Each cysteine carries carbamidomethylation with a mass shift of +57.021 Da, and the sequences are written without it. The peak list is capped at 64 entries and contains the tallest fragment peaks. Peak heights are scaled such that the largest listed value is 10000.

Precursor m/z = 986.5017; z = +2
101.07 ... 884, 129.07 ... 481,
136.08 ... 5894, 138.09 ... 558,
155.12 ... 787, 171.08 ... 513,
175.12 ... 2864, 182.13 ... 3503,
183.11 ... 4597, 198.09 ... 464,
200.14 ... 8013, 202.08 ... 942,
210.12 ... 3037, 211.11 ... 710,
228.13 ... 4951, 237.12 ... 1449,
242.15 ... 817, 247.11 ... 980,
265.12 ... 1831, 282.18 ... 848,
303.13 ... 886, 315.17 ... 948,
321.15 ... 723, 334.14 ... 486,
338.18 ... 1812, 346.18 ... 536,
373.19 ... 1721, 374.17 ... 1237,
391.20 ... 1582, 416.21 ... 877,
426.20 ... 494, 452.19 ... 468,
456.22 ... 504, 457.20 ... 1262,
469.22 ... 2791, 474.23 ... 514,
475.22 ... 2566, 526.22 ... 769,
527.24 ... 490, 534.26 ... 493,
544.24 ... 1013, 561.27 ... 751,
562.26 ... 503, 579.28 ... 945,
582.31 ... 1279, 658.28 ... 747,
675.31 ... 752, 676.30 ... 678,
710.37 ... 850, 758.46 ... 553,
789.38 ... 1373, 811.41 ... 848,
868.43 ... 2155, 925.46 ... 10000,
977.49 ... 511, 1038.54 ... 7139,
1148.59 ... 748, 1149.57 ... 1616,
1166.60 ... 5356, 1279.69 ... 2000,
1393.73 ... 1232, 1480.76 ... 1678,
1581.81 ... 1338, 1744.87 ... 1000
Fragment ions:
| m/z | ion |
|---|---|
| 175.12 | y1 |
| 338.18 | y2 |
| 469.22 | y3 |
| 582.31 | y4 |
| 710.37 | y5 |
| 811.41 | y6 |
| 868.43 | y7 |
| 925.46 | y8 |
| 1038.54 | y9 |
| 1166.60 | y10 |
| 1279.69 | y11 |
| 1393.73 | y12 |
| 1480.76 | y13 |
| 1581.81 | y14 |
| 1744.87 | y15 |
| 228.13 | b2 |
| 391.20 | b3 |
| 579.28 | b5 |
| 321.15 | y2-NH3 |
| 452.19 | y3-NH3 |
| 1148.59 | y10-H2O |
| 1149.57 | y10-NH3 |
| 210.12 | b2-H2O |
| 211.11 | b2-NH3 |
| 373.19 | b3-H2O |
| 374.17 | b3-NH3 |
| 474.23 | b4-H2O |
| 475.22 | b4-NH3 |
| 561.27 | b5-H2O |
| 675.31 | b6-H2O |
| 676.30 | b6-NH3 |
| 789.38 | b7-NH3 |
| 101.07 | a1 |
| 200.14 | a2 |
| 977.49 | precursor-H2O^2 |
| 202.08 | SN internal |
| 237.12 | YT-CO internal |
| 242.15 | LQ internal |
| 247.11 | YT-H2O internal |
| 265.12 | YT internal |
| 303.13 | TSN internal |
| 315.17 | SNL internal |
| 416.21 | TSNL internal |
| 136.08 | imm Y |
Ranking:
1) QVYTSNLQLGGTQIMYR (prob. 99%)
Matched intensity: 82%
Bond coverage: 15 of 16
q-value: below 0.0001
Protein match: Acetyl-CoA carboxylase (NCU08535, Q7SBL5)
Position in protein: 1792-1808
Protein's organism: Neurospora crassa
Observed mass: 1970.989 Da
Residues the ladder does not order: Q1-V2

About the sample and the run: The biological material was derived from Neurospora crassa. The sample: strain: FGSC 2489; genotype: wild type; medium: Vogel's salts, pre-grown on 2% sucrose; treatment: D-galacturonic acid + L-rhamnose; dose: 1 mM each; time: 2 minute. The protein sample was treated with trypsin for digestion. For these measurements the instrument was Q Exactive.